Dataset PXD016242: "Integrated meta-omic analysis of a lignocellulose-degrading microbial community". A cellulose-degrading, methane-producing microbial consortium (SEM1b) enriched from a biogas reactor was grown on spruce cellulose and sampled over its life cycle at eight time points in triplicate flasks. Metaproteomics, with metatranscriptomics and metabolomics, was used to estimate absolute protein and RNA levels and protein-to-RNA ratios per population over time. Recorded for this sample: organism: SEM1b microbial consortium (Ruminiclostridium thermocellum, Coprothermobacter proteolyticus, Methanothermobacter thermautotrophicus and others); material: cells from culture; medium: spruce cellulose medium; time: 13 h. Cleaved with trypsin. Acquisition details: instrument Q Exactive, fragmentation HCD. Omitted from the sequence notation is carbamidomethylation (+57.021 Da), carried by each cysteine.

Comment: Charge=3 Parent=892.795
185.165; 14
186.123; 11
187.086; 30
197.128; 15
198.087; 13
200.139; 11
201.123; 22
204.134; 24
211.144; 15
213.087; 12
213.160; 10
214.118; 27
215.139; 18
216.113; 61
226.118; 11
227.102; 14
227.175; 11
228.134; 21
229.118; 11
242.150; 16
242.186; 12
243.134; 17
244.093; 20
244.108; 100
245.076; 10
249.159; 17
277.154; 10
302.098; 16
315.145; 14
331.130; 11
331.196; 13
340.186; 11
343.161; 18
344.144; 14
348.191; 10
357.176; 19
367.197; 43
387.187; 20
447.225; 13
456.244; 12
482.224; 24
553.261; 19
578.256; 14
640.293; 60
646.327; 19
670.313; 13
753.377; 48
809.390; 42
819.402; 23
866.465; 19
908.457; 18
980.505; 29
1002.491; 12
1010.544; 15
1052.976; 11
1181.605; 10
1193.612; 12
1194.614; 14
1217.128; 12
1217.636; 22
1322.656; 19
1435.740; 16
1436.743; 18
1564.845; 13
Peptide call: GWANDIVN[Deamidated]ELKLENVNIISADYGK
P(correct): 70%
Also possible: GWAN[Deamidated]DIVNELKLENVNIISADYGK, 20%
The peaks do not settle the modification site.
Protein match: phosphoserine transaminase (Cthe_0295, A3DC54)
Position in protein: 100-123
Taxon: Acetivibrio thermocellus
Observed mass: 2675.363 Da
Annotation for the first candidate:
internal IV-CO: 185.165
y2-H2O+: 186.123
internal NI-CO: 200.139
internal IS: 201.123
y2+: 204.134
internal IV: 213.160
internal NV: 214.118
internal EL-CO: 215.139
a2+: 216.113
internal II: 227.175
internal NI: 228.134
internal DI: 229.118
internal LK: 242.186
internal EL: 243.134
internal EN: 244.093
b2+: 244.108
internal N[Deamidated]E: 245.076
b3+: 315.145
internal NDI: 343.161
internal VN[Deamidated]E: 344.144
internal LEN: 357.176
y3+: 367.197
internal ISAD: 387.187
internal LENV: 456.244
y4+: 482.224
y5+: 553.261
y6+: 640.293
y7+: 753.377
y8+: 866.465
y9+: 980.505
y21++: 1181.605
y11+: 1193.612
y11+ isotope: 1194.614
y22++: 1217.128
y22++ isotope: 1217.636
y12+: 1322.656
y13+: 1435.740
y13+ isotope: 1436.743